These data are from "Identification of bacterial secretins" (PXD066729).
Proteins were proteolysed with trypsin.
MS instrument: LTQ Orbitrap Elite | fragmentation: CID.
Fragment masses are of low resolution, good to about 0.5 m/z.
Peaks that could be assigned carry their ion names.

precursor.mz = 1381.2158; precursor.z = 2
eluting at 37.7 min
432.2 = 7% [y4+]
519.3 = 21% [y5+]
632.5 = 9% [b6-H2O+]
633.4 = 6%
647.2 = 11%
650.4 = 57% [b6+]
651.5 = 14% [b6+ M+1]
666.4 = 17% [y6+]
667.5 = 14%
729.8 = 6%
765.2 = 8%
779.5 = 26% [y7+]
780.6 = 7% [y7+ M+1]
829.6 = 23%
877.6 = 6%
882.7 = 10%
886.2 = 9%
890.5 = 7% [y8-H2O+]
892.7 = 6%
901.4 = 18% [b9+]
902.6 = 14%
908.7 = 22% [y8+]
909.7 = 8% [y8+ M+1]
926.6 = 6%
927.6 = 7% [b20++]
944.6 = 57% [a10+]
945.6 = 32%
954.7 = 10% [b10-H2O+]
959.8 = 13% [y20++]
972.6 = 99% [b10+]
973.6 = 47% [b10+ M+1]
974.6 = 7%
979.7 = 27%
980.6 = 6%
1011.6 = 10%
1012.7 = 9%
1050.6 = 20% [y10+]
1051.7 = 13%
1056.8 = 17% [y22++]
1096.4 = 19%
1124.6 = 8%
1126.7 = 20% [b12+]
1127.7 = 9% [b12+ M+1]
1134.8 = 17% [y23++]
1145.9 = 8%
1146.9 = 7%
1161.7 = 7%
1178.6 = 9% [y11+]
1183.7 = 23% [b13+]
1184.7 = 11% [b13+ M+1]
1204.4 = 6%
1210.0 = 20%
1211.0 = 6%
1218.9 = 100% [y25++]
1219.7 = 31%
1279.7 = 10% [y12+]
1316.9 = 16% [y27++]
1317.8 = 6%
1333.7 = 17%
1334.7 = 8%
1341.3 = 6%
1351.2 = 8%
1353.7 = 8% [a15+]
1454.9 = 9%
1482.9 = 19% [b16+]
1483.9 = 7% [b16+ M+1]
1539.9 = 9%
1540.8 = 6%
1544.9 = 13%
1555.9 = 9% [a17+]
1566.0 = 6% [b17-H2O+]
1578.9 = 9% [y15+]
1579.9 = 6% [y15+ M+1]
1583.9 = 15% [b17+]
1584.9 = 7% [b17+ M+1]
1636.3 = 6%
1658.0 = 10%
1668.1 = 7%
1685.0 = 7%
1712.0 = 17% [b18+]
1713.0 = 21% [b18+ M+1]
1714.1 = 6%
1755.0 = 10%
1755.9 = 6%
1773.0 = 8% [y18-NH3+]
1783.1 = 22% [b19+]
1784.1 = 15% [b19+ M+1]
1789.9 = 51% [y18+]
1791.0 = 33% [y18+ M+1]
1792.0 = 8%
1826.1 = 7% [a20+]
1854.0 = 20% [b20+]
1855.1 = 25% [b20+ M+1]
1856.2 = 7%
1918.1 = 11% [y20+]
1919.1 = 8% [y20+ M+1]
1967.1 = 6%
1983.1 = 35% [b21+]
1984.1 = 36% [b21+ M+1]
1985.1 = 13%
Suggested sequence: [+27.9949]-TPVPARPPGAPGGPTTTQAAELFSGEVK (confidence 75%) / T[+27.9949]PVPARPPGAPGGPTTTQAAELFSGEVK (confidence 5%)
Precursor neutral mass: 2760.417 Da